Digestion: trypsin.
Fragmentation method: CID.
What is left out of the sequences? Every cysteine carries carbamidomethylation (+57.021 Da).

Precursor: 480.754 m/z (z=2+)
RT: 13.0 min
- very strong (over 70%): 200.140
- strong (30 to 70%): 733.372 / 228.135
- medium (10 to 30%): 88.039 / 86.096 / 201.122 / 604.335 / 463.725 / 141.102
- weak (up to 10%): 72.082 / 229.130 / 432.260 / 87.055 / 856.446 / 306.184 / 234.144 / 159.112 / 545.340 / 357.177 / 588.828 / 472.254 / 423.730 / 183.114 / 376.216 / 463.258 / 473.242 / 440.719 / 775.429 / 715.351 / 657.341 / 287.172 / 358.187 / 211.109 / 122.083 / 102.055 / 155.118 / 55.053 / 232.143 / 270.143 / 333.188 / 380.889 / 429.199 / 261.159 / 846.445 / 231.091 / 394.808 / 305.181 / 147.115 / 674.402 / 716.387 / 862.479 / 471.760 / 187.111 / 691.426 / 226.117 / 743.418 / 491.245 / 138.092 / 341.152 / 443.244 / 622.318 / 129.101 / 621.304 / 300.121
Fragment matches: 147.115 [y1], 234.144 [y2], 305.181 [y3], 376.216 [y4], 604.335 [y6], 733.372 [y7], 846.445 [y8], 423.730 [y8(2+)], 228.135 [b2], 357.177 [b3], 129.101 [y1-H2O], 287.172 [y3-H2O], 715.351 [y7-H2O], 358.187 [y7-H2O(2+)], 211.109 [b2-NH3], 87.055 [a1], 200.140 [a2], 429.199 [EDLA internal], 86.096 [imm L/I], 88.039 [imm D], 102.055 [imm E]
First choice: NIEDLAASK
Estimated probability: 0.98
Modifications: none | Molecular formula: C40H69N11O16 | Calculated mass: 959.4924 Da | Explained intensity: 65% | Bonds covered: 7 of 8 | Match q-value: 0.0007 | Stretches of unproven order: D4-L5